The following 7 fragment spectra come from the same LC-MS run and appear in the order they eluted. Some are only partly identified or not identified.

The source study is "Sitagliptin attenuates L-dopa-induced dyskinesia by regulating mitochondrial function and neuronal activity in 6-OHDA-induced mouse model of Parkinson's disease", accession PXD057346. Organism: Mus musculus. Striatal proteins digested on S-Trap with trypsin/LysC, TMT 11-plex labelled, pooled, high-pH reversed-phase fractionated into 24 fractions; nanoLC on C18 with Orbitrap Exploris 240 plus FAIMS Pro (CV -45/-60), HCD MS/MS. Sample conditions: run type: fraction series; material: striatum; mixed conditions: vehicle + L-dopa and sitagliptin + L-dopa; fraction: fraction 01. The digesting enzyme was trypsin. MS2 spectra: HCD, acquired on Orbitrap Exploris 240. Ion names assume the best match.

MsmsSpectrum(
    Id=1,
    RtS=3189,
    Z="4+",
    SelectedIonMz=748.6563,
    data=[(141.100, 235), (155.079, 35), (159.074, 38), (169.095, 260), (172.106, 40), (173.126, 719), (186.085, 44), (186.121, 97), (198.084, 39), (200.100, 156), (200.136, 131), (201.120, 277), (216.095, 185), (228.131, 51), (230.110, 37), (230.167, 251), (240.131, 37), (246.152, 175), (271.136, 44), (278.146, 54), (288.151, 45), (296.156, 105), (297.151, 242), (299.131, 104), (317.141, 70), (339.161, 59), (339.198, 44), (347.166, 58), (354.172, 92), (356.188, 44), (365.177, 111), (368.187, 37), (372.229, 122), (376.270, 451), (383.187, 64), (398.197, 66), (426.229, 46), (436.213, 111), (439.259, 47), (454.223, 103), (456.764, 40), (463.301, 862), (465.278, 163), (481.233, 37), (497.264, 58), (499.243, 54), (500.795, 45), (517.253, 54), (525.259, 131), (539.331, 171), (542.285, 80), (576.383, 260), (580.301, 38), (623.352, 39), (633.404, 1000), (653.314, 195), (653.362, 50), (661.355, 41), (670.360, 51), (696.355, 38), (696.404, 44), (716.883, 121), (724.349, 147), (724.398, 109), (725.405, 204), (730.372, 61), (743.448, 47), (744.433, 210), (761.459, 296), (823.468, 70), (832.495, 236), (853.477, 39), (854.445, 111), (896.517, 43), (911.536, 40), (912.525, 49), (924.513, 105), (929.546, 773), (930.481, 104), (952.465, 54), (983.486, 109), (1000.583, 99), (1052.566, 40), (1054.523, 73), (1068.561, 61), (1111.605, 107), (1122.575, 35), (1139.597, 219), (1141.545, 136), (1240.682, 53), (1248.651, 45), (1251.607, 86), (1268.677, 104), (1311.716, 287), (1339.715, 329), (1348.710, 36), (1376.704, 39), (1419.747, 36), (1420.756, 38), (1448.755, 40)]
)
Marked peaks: 376.270 -> y1, 463.301 -> y2, 576.383 -> y3, 633.404 -> y4, 761.459 -> y5, 832.495 -> y6, 929.546 -> y7, 465.278 -> y7^2+, 1000.583 -> y8, 500.795 -> y8^2+, 201.120 -> b2, 288.151 -> b3, 517.253 -> b5, 930.481 -> b9, 1268.677 -> b12, 1339.715 -> b13, 670.360 -> b13^2+, 743.448 -> y5-18, 744.433 -> y5-17, 372.229 -> y5-18^2+, 911.536 -> y7-18, 912.525 -> y7-17, 456.764 -> y7-17^2+, 1111.605 -> y9-17, 398.197 -> b4-18, 499.243 -> b5-18, 661.355 -> b13-18^2+, 1419.747 -> b14-17, 173.126 -> a2, 1240.682 -> a12, 1311.716 -> a13, 141.100 -> int(AP-28), 159.074 -> int(TG), 169.095 -> int(AP), 172.106 -> int(QA-28), 186.085 -> int(QG), 198.084 -> int(SQ-18), 200.100 -> int(QA), 216.095 -> int(SQ), 230.110 -> int(QT), 240.131 -> int(APA), 271.136 -> int(AAQ), 278.146 -> int(PPT-18), 296.156 -> int(PPT), 297.151 -> int(QAP), 299.131 -> int(SQT-18), 317.141 -> int(SQT), 339.198 -> int(PLQ), 354.172 -> int(PAQG), 368.187 -> int(AQAP), 383.187 -> int(PPTS), 454.223 -> int(PPTSA), 525.259 -> int(PPTSAA), 230.167 -> cleaved tag, 1420.756 -> b14-17 13C
ID: SISQTVTGRPLQAPPTSAAQAPAQGLSK[TMT6plex], probability 0.90
Chemical formula: C126[13C]4H220N37[15N]O42
Intensity explained: 72%
Backbone bonds with an ion: 14 of 27
Source protein: Protein piccolo (Pclo, Q9QYX7)
Taxon: Mus musculus

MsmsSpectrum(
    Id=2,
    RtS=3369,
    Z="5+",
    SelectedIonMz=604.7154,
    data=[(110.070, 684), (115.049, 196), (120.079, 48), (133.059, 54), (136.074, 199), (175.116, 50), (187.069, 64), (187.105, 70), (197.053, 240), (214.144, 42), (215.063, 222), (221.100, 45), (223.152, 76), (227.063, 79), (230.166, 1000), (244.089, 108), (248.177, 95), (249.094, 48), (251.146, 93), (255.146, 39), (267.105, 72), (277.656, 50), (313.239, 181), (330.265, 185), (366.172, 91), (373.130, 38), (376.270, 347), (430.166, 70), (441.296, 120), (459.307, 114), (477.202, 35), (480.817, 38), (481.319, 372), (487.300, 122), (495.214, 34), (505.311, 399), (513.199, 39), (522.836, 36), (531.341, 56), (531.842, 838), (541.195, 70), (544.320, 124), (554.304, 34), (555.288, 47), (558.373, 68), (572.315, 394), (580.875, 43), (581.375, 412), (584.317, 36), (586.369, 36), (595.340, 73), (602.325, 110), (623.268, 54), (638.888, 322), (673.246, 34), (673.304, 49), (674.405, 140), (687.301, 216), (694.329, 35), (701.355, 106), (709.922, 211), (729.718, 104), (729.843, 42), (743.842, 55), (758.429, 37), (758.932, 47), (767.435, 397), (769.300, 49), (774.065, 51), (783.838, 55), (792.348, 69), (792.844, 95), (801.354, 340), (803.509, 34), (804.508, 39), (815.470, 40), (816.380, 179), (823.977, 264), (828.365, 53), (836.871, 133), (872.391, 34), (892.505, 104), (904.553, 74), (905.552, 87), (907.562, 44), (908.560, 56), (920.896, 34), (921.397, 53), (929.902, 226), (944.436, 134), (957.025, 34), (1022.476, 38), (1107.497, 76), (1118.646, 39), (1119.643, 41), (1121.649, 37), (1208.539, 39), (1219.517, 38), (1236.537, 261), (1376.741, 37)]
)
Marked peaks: 376.270 -> y1, 505.311 -> y2, 481.319 -> y4^2+, 531.842 -> y5^2+, 581.375 -> y6^2+, 638.888 -> y7^2+, 674.405 -> y8^2+, 709.922 -> y9^2+, 767.435 -> y10^2+, 823.977 -> y11^2+, 892.505 -> y12^2+, 595.340 -> y12^3+, 957.025 -> y13^2+, 572.315 -> b2, 701.355 -> b3, 816.380 -> b4, 944.436 -> b5, 1107.497 -> b6, 1236.537 -> b7, 687.301 -> b8^2+, 743.842 -> b9^2+, 801.354 -> b10^2+, 836.871 -> b11^2+, 872.391 -> b12^2+, 929.902 -> b13^2+, 487.300 -> y2-18, 586.369 -> y3-18, 522.836 -> y5-18^2+, 758.429 -> y10-18^2+, 815.470 -> y11-17^2+, 554.304 -> b2-18, 555.288 -> b2-17, 277.656 -> b2-18^2+, 1219.517 -> b7-17, 792.348 -> b10-18^2+, 792.844 -> b10-17^2+, 828.365 -> b11-17^2+, 920.896 -> b13-18^2+, 921.397 -> b13-17^2+, 544.320 -> a2, 1208.539 -> a7, 187.069 -> int(DA), 223.152 -> int(HL-28), 244.089 -> int(DQ), 249.094 -> int(EH-18), 251.146 -> int(HL), 267.105 -> int(EH), 366.172 -> int(HLD), 373.130 -> int(EDQ), 430.166 -> int(YEH), 441.296 -> int(TK[TMT6plex]-18), 459.307 -> int(TK[TMT6plex]), 495.214 -> int(EHLD), 558.373 -> int(VTK[TMT6plex]), 110.070 -> H immonium, 136.074 -> Y immonium, 230.166 -> cleaved tag, 758.932 -> y10-18^2+ 13C
ID: [TMT6plex]-NK[Succinyl]EDQYEHLDAADVTK[TMT6plex]VEK[TMT6plex], probability 0.90
Chemical formula: C123[13C]12H214N29[15N]3O45
Intensity explained: 77%
Backbone bonds with an ion: 16 of 18
Source protein: Heat shock 70 kDa protein 4 (Hspa4, Q61316)
Taxon: Mus musculus

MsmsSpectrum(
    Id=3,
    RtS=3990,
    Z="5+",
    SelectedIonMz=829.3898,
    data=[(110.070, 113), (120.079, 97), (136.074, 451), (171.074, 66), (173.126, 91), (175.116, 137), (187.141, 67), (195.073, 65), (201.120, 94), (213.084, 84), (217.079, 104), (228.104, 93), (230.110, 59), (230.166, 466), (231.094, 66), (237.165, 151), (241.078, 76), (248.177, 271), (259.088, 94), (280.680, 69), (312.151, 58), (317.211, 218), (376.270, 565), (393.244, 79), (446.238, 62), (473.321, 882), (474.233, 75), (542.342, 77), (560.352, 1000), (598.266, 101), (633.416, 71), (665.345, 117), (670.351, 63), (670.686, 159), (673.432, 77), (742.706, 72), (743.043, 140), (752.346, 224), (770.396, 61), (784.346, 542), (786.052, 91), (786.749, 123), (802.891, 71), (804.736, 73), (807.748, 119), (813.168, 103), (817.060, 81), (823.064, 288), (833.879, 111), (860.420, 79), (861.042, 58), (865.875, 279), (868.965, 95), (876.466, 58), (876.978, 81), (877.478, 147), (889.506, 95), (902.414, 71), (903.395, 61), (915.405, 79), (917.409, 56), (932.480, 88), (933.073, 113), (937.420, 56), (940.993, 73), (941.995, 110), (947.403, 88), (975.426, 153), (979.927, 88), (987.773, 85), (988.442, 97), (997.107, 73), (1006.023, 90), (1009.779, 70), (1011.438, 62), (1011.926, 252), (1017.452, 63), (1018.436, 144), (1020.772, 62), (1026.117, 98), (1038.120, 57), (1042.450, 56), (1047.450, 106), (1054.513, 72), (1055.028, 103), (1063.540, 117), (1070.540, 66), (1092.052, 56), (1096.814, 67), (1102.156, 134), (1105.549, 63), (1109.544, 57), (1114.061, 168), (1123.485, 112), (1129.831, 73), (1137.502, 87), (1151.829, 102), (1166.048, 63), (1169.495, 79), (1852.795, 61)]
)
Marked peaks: 376.270 -> y1, 473.321 -> y2, 237.165 -> y2^2+, 560.352 -> y3, 280.680 -> y3^2+, 673.432 -> y4, 889.506 -> y6, 804.736 -> y20^3+, 474.233 -> b2, 598.266 -> b8^2+, 784.346 -> b12^2+, 865.875 -> b13^2+, 947.403 -> b14^2+, 1011.926 -> b15^2+, 1169.495 -> b18^2+, 861.042 -> b20^3+, 975.426 -> b24^3+, 1018.436 -> b25^3+, 1047.450 -> b26^3+, 1123.485 -> b28^3+, 542.342 -> y3-18, 665.345 -> y10-17^2+, 446.238 -> a2, 173.126 -> int(LS-28), 201.120 -> int(LS), 213.084 -> int(TE-18), 217.079 -> int(ES), 231.094 -> int(TE), 136.074 -> Y immonium, 230.166 -> cleaved tag
ID: [TMT6plex]-EDM[Oxidation]TRSTELGSDYYELSDSRGSAQESLDTISPK[TMT6plex] isolated at M+1, probability 0.98
Chemical formula: C167[13C]8H279N43[15N]2O68S
Intensity explained: 50%
Backbone bonds with an ion: 17 of 32
Source protein: Microtubule-associated protein 2 (Map2, P20357)
Taxon: Mus musculus

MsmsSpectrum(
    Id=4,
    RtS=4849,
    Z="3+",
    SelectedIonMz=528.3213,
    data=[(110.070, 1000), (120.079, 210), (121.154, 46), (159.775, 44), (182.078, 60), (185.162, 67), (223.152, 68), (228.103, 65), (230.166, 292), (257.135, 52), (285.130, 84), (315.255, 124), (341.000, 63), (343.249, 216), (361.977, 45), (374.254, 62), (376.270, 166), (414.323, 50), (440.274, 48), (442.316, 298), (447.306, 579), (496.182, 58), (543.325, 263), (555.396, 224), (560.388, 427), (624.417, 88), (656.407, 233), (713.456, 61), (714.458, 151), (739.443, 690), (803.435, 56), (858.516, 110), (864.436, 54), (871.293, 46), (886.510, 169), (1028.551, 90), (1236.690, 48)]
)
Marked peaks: 376.270 -> y1, 447.306 -> y2, 560.388 -> y3, 1028.551 -> y7, 343.249 -> b1, 442.316 -> b2, 555.396 -> b3, 624.417 -> b4, 739.443 -> b5, 886.510 -> b6, 315.255 -> a1, 414.323 -> a2, 858.516 -> a6, 257.135 -> int(FH-28), 285.130 -> int(FH), 110.070 -> H immonium, 120.079 -> F immonium, 230.166 -> cleaved tag
ID: [TMT6plex]-IVIS[Dehydrated]DFHLAK[TMT6plex], probability 0.65 / [TMT6plex]-IVISD[Dehydrated]FHLAK[TMT6plex], probability 0.25
Localization is not certain.
Source protein: CaM kinase-like vesicle-associated protein (Camkv, Q3UHL1)
Taxon: Mus musculus

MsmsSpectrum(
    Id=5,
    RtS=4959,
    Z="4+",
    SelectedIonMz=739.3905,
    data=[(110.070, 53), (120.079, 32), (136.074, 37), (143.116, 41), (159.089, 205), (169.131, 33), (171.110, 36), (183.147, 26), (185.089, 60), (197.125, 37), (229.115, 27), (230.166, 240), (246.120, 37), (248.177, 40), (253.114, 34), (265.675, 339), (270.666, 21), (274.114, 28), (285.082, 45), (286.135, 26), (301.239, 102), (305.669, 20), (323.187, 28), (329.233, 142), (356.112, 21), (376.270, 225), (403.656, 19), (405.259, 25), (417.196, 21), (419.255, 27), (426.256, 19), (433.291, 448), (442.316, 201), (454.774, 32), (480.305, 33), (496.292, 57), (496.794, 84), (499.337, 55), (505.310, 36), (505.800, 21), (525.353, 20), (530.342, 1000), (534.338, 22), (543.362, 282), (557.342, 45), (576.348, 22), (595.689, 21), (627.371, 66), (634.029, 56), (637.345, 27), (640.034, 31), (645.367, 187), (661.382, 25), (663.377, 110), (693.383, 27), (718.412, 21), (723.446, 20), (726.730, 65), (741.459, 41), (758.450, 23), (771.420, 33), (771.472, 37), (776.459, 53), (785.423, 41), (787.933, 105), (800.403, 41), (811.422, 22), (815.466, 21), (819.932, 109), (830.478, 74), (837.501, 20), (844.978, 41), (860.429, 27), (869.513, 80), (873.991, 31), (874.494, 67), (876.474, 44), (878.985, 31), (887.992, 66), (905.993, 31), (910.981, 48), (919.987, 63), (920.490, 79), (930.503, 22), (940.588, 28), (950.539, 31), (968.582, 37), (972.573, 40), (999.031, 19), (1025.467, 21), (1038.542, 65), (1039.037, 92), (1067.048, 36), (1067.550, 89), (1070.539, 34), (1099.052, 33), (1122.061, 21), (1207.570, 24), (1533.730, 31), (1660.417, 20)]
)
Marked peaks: 376.270 -> y1, 433.291 -> y2, 530.342 -> y3, 265.675 -> y3^2+, 645.367 -> y4, 323.187 -> y4^2+, 758.450 -> y5, 815.466 -> y6, 930.503 -> y7, 329.233 -> b1, 442.316 -> b2, 543.362 -> b3, 741.459 -> b5, 869.513 -> b6, 968.582 -> b7, 693.383 -> b10^2+, 785.423 -> b12^2+, 819.932 -> b13^2+, 876.474 -> b14^2+, 919.987 -> b15^2+, 1070.539 -> b17^2+, 1099.052 -> b18^2+, 525.353 -> b3-18, 723.446 -> b5-18, 811.422 -> b13-17^2+, 910.981 -> b15-18^2+, 301.239 -> a1, 940.588 -> a7, 143.116 -> int(GL-28), 171.110 -> int(GL), 185.089 -> int(PS), 229.115 -> int(LD), 246.120 -> int(SW-28), 274.114 -> int(SW), 286.135 -> int(DGL), 159.089 -> W immonium, 230.166 -> cleaved tag, 920.490 -> b15^2+ 13C
ID: [TMT6plex]-VLTPTQVM[Oxidation]NRPSS[Dehydrated]ISWDGLDPGK[TMT6plex], probability 0.80 / [TMT6plex]-VLTPTQVM[Oxidation]NRPS[Dehydrated]SISWDGLDPGK[TMT6plex], probability 0.05
Localization is not certain.
Source protein: Phosphatidylethanolamine-binding protein 1 (Pebp1, P70296)
Taxon: Mus musculus

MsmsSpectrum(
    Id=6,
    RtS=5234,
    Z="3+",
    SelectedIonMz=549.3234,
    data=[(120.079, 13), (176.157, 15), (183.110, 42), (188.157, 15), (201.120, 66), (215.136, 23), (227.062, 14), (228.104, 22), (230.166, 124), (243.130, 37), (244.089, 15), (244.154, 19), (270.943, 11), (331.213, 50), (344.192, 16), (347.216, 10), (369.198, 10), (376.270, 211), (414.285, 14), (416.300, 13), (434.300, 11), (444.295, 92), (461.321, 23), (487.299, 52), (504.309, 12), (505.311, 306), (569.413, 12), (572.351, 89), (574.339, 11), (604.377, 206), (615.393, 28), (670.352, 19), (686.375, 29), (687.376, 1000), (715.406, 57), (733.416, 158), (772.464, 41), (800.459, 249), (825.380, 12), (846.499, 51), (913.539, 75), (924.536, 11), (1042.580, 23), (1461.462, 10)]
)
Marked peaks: 376.270 -> y1, 505.311 -> y2, 604.377 -> y3, 733.416 -> y4, 846.499 -> y5, 331.213 -> b1, 444.295 -> b2, 572.351 -> b3, 687.376 -> b4, 800.459 -> b5, 913.539 -> b6, 1042.580 -> b7, 487.299 -> y2-18, 244.154 -> y2-18^2+, 715.406 -> y4-18, 670.352 -> b4-17, 416.300 -> a2, 772.464 -> a5, 215.136 -> int(LE-28), 243.130 -> int(LE), 244.089 -> int(QN[Deamidated]), 230.166 -> cleaved tag
ID: [TMT6plex]-TLQN[Deamidated]ILEVEK[TMT6plex], probability 0.99
Chemical formula: C68[13C]8H130N14[15N]2O23
Intensity explained: 88%
Backbone bonds with an ion: 9 of 9
Source protein: Glycolipid transfer protein (Gltp, Q9JL62)
Taxon: Mus musculus

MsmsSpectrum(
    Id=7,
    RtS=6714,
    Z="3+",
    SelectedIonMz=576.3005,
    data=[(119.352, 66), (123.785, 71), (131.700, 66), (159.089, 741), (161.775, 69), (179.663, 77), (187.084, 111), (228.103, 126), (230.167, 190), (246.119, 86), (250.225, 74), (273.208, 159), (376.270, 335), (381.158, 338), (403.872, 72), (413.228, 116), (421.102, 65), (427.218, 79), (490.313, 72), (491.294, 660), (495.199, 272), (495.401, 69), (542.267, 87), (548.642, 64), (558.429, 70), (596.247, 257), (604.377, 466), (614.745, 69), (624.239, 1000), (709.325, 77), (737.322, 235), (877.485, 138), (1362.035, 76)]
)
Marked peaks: 376.270 -> y1, 491.294 -> y2, 604.377 -> y3, 877.485 -> y5, 381.158 -> b1, 495.199 -> b2, 624.239 -> b3, 737.322 -> b4, 596.247 -> a3, 709.325 -> a4, 159.089 -> W immonium, 230.167 -> cleaved tag
ID: [TMT6plex]-C[Trioxidation]NEIISWLDK[TMT6plex], probability 0.90
Chemical formula: C70[13C]8H125N15[15N]2O24S
Intensity explained: 73%
Backbone bonds with an ion: 8 of 9
Source protein: Heat shock cognate 71 kDa protein (Hspa8, P63017)
Taxon: Mus musculus